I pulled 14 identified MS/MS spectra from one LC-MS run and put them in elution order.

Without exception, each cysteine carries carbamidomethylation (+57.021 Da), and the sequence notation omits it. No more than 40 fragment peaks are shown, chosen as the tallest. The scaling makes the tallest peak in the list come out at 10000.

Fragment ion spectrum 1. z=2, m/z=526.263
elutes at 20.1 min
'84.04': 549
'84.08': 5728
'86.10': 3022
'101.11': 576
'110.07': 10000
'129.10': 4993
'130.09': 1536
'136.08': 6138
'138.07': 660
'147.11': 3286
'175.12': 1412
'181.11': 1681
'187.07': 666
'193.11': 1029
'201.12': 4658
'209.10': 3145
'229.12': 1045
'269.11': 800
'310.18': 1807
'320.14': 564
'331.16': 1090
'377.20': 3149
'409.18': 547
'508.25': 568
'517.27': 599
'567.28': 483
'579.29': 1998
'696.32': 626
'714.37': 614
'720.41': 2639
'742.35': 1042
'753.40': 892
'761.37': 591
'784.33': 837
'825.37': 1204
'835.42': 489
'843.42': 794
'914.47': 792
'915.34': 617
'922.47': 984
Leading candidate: HAEAVAYYK - almost certain
Ion assignments: 147.11 = y1+; 310.18 = y2+; 714.37 = y6+; 843.42 = y7+; 914.47 = y8+; 209.10 = b2+; 409.18 = b4+; 508.25 = b5+; 579.29 = b6+; 742.35 = b7+; 129.10 = y1-H2O+; 130.09 = y1-NH3+; 320.14 = b3-H2O+; 181.11 = a2+; 517.27 = parent-H2O++; 84.04 = imm E-H2O; 84.08 = imm K-NH3; 101.11 = imm K; 110.07 = imm H; 136.08 = imm Y

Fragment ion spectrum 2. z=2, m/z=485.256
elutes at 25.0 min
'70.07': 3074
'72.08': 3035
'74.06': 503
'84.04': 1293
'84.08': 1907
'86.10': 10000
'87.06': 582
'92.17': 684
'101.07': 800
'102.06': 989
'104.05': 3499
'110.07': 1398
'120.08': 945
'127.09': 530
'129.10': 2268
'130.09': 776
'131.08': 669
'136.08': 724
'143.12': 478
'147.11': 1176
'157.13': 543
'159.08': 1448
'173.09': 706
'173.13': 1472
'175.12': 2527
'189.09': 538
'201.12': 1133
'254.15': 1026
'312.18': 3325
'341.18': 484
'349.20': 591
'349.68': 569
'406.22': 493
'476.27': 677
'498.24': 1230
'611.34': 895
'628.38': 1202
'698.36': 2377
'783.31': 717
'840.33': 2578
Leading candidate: ASLSLADHR - highly likely
Ion assignments: 175.12 = y1+; 312.18 = y2+; 498.24 = y4+; 698.36 = y6+; 349.68 = y6++; 406.22 = y7++; 159.08 = b2+; 254.15 = b3-H2O+; 341.18 = b4-H2O+; 131.08 = a2+; 173.13 = int SL-CO; 201.12 = int SL; 86.10 = imm L/I; 110.07 = imm H

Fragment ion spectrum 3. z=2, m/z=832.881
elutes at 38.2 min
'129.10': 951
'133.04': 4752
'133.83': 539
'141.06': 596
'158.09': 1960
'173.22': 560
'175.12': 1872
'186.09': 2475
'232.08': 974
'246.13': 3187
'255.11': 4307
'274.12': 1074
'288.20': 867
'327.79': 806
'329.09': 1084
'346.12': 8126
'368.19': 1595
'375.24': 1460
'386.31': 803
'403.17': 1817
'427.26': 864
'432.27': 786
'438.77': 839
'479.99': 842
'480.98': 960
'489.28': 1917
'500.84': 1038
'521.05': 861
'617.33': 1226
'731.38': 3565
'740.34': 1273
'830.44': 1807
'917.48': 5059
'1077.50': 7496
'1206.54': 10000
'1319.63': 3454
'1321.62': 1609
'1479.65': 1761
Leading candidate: NACIECSVNQNSIR - almost certain
Ion assignments: 175.12 = y1+; 288.20 = y2+; 375.24 = y3+; 489.28 = y4+; 617.33 = y5+; 731.38 = y6+; 830.44 = y7+; 917.48 = y8+; 1077.50 = y9+; 1206.54 = y10+; 1319.63 = y11+; 1479.65 = y12+; 740.34 = y12++; 186.09 = b2+; 346.12 = b3+; 329.09 = b3-NH3+; 158.09 = a2+; 232.08 = int AC; 246.13 = int CI-CO; 274.12 = int CI; 403.17 = int CIE; 133.04 = imm C(cam)

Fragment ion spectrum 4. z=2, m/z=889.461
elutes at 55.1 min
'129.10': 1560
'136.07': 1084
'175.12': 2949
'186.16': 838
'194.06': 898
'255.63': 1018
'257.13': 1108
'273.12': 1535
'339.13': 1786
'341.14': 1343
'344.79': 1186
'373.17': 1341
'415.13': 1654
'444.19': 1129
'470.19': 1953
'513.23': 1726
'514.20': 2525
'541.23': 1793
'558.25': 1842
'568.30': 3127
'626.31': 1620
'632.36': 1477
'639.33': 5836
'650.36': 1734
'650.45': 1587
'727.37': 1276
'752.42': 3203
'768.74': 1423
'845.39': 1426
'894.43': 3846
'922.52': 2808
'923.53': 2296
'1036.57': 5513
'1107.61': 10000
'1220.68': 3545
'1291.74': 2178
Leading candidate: VDSANALANGLIAGGHAAR - highly likely
Ion assignments: 175.12 = y1+; 568.30 = y6+; 639.33 = y7+; 752.42 = y8+; 922.52 = y10+; 1036.57 = y11+; 1107.61 = y12+; 1220.68 = y13+; 1291.74 = y14+; 373.17 = b4+; 558.25 = b6+; 470.19 = b5-NH3+; 541.23 = b6-NH3+; 257.13 = int ANA

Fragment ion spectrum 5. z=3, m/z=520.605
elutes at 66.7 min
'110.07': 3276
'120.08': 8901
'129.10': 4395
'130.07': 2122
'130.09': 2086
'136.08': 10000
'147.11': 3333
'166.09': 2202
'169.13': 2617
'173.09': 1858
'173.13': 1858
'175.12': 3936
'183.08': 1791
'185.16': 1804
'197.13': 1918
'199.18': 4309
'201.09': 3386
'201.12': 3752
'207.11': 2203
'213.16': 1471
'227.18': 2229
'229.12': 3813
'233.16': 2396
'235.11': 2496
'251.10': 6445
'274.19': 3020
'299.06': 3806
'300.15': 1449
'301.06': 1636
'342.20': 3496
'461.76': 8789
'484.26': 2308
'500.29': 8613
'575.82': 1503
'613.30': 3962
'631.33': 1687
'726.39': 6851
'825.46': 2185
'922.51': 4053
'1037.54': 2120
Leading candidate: LDLIAQQM(ox)MPEVR - almost certain
Ion assignments: 175.12 = y1+; 274.19 = y2+; 500.29 = y4+; 631.33 = y5+; 229.12 = b2+; 342.20 = b3+; 613.30 = y5-H2O+; 201.12 = a2+

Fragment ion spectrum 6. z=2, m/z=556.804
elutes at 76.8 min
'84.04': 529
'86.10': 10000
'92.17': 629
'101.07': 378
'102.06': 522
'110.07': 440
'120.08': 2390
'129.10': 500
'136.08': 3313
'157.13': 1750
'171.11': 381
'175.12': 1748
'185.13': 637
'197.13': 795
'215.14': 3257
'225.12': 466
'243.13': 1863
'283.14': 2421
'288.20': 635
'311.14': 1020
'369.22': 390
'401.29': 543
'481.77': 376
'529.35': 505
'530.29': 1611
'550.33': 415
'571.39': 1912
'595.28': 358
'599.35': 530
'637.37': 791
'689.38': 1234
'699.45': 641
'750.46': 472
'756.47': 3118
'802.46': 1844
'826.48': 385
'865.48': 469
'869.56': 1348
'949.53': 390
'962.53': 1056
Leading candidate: YFLCLQLR - almost certain
Ion assignments: 175.12 = y1+; 288.20 = y2+; 529.35 = y4+; 689.38 = y5+; 802.46 = y6+; 949.53 = y7+; 311.14 = b2+; 283.14 = a2+; 84.04 = imm Q-NH3; 86.10 = imm L/I; 101.07 = imm Q; 120.08 = imm F; 136.08 = imm Y

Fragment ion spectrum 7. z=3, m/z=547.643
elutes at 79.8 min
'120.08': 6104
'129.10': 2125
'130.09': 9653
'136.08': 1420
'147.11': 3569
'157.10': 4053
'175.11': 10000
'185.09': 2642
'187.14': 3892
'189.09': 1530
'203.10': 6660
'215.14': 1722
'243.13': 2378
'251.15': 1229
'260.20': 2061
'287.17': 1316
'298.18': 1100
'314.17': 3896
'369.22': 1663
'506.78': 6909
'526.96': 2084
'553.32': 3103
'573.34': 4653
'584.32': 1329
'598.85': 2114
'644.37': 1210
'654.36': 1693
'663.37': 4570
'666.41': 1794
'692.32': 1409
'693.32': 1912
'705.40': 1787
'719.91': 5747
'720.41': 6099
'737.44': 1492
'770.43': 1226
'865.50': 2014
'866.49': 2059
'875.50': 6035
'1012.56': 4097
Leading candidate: TTIEAIHGLMSQVIK - almost certain
Ion assignments: 147.11 = y1+; 260.20 = y2+; 705.40 = y6+; 875.50 = y8+; 1012.56 = y9+; 506.78 = y9++; 598.85 = y11++; 663.37 = y12++; 719.91 = y13++; 770.43 = y14++; 203.10 = b2+; 129.10 = y1-H2O+; 130.09 = y1-NH3+; 654.36 = y12-H2O++; 185.09 = b2-H2O+; 298.18 = b3-H2O+; 175.11 = a2+; 187.14 = int TI-CO; 215.14 = int TI; 243.13 = int IE; 251.15 = int IH; 314.17 = int IEA; 720.41 = y13++ 13C

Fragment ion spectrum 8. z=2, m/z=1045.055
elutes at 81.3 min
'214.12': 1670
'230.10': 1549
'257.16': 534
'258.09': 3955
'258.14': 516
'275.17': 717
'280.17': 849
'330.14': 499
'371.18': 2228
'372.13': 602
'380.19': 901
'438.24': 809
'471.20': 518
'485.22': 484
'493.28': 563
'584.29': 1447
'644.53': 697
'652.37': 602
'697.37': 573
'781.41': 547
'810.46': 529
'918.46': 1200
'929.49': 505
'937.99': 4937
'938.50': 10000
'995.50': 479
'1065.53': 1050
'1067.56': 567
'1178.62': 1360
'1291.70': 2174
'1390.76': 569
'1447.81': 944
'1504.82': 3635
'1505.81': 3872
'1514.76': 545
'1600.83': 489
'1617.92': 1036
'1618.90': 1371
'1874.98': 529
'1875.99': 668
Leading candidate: VNPCIGGVILFHETLYQK as its M+1 isotope - highly likely
Ion assignments: 275.17 = y2+; 438.24 = y3+; 652.37 = y5+; 781.41 = y6+; 918.46 = y7+; 1065.53 = y8+; 1178.62 = y9+; 1291.70 = y10+; 1390.76 = y11+; 1447.81 = y12+; 1504.82 = y13+; 1874.98 = y16+; 937.99 = y16++; 214.12 = b2+; 471.20 = b4+; 584.29 = b5+; 257.16 = y2-H2O+; 258.14 = y2-NH3+; 929.49 = y16-NH3++; 230.10 = int PC-CO; 258.09 = int PC; 371.18 = int PCI; 372.13 = int NPC; 485.22 = int NPCI; 938.50 = y16++ 13C; 1505.81 = y13+ 13C; 1875.99 = y16+ 13C

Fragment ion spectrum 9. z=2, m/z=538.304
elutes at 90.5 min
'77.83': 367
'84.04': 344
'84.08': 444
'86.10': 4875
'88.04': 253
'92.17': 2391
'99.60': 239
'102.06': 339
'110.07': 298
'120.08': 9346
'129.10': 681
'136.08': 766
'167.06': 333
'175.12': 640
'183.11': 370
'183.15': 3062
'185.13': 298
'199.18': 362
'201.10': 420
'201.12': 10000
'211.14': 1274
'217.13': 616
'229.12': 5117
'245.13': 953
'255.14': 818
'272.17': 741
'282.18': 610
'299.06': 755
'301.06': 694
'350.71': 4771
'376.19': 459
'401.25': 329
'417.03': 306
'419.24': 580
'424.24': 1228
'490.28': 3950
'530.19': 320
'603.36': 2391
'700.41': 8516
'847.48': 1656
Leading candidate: DIFPIAFPR - almost certain
Ion assignments: 175.12 = y1+; 272.17 = y2+; 419.24 = y3+; 490.28 = y4+; 603.36 = y5+; 700.41 = y6+; 350.71 = y6++; 847.48 = y7+; 424.24 = y7++; 229.12 = b2+; 376.19 = b3+; 255.14 = y2-NH3+; 88.04 = a1+; 201.12 = a2+; 183.15 = int PI-CO; 185.13 = int IA; 211.14 = int PI; 217.13 = int FP-CO; 245.13 = int FP; 282.18 = int PIA; 86.10 = imm L/I; 120.08 = imm F

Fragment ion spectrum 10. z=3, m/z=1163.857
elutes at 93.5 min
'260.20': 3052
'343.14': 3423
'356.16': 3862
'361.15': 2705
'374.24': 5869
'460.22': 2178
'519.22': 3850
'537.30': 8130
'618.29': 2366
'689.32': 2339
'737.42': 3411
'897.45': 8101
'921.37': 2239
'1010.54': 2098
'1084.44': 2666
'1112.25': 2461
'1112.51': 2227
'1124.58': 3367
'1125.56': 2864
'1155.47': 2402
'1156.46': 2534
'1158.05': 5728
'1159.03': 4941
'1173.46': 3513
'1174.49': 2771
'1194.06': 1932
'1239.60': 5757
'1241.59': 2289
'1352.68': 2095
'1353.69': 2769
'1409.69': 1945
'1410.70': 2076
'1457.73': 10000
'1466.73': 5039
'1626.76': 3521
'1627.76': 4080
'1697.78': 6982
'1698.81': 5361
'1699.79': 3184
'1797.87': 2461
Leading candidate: SSWVM(ox)TCAYAPSGNFVACGGLDNMCSIYNLK - highly likely
Ion assignments: 260.20 = y2+; 374.24 = y3+; 537.30 = y4+; 737.42 = y6+; 897.45 = y7+; 1159.03 = y21++; 361.15 = b3+; 460.22 = b4+; 1173.46 = b10+; 343.14 = b3-H2O+; 921.37 = b8-H2O+; 1155.47 = b10-H2O+; 356.16 = int PSGN

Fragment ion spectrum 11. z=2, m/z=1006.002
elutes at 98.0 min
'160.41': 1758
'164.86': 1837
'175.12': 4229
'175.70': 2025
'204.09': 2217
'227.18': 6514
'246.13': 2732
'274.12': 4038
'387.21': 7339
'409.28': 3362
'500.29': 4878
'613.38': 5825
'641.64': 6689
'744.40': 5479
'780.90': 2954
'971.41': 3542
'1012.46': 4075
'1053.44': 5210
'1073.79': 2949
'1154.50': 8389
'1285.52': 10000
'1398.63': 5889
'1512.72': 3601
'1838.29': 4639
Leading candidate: LLLCLLMTSCDLSDQTK - highly likely
Ion assignments: 1053.44 = y9+; 1154.50 = y10+; 1285.52 = y11+; 1398.63 = y12+; 227.18 = b2+; 500.29 = b4+; 613.38 = b5+; 246.13 = int LC-CO; 274.12 = int LC; 387.21 = int LLC

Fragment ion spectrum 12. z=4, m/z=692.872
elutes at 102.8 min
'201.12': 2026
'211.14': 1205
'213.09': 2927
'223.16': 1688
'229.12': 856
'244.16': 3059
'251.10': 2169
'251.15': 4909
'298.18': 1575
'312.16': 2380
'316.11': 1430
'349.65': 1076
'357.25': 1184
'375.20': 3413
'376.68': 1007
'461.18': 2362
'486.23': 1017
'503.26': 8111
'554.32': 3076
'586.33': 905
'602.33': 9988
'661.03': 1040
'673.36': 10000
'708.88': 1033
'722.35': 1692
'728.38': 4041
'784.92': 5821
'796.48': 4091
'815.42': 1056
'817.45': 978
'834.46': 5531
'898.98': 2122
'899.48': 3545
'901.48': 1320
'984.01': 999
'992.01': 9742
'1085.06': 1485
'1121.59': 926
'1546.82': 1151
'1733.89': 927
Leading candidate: HLAGVEDLLQLHELVEADIAVQAER - almost certain
Ion assignments: 375.20 = y3+; 503.26 = y4+; 602.33 = y5+; 673.36 = y6+; 901.48 = y8+; 251.15 = b2+; 722.35 = b7+; 728.38 = b13++; 784.92 = b14++; 834.46 = b15++; 898.98 = b16++; 992.01 = b18++; 486.23 = y4-NH3+; 586.33 = b11-H2O++; 223.16 = a2+; 201.12 = int VE-CO; 229.12 = int VE; 316.11 = int EAD; 899.48 = b16++ 13C

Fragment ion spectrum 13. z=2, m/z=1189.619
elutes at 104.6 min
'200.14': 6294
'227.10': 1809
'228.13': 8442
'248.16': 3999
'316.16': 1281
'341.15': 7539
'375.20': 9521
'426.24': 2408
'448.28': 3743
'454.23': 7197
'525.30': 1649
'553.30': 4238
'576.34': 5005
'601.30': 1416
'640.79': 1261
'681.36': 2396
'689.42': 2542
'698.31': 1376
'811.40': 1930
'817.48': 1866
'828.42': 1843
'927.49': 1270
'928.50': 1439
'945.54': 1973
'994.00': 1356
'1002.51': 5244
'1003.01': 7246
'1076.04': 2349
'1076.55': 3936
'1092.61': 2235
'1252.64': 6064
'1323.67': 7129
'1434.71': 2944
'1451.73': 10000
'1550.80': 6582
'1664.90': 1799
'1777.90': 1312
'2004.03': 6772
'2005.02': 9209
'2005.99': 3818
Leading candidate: NLFPENLVQACFQQIQTVTK - almost certain
Ion assignments: 248.16 = y2+; 448.28 = y4+; 576.34 = y5+; 689.42 = y6+; 817.48 = y7+; 945.54 = y8+; 1092.61 = y9+; 1252.64 = y10+; 1323.67 = y11+; 1451.73 = y12+; 1550.80 = y13+; 2004.03 = y17+; 1002.51 = y17++; 1076.04 = y18++; 228.13 = b2+; 375.20 = b3+; 601.30 = b5+; 828.42 = b7+; 927.49 = b8+; 928.50 = y8-NH3+; 1434.71 = y12-NH3+; 994.00 = y17-NH3++; 698.31 = b6-NH3+; 811.40 = b7-NH3+; 200.14 = a2+; 227.10 = int PE; 341.15 = int PEN; 454.23 = int PENL; 553.30 = int PENLV; 681.36 = int PENLVQ; 1003.01 = y17++ 13C; 1076.55 = y18++ 13C; 2005.02 = y17+ 13C

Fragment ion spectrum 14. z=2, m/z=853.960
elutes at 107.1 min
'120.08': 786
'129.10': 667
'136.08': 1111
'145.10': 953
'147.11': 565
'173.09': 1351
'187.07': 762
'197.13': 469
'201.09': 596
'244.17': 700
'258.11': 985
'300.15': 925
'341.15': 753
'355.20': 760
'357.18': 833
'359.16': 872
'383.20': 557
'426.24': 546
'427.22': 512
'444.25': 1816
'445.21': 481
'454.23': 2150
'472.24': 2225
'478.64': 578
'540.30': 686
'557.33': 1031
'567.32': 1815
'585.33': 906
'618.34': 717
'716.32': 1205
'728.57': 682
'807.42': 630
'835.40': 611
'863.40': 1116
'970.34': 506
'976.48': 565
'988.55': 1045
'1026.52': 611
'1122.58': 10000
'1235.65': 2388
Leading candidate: TAEGLLPFAEAEAFLK - highly likely
Ion assignments: 147.11 = y1+; 807.42 = y7+; 1122.58 = y10+; 1235.65 = y11+; 618.34 = y11++; 173.09 = b2+; 359.16 = b4+; 472.24 = b5+; 585.33 = b6+; 129.10 = y1-H2O+; 341.15 = b4-H2O+; 454.23 = b5-H2O+; 567.32 = b6-H2O+; 145.10 = a2+; 444.25 = a5+; 557.33 = a6+; 187.07 = int EG; 201.09 = int AE; 258.11 = int AEG; 300.15 = int EGL; 445.21 = int PFAE; 120.08 = imm F

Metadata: The sample originates from Mus musculus. Sample conditions: material: brain tryptic digest; dose: 100 ng peptide injected. Peptides were generated by digestion with trypsin. Mass spectrometer: Q Exactive. Fragmentation method: HCD.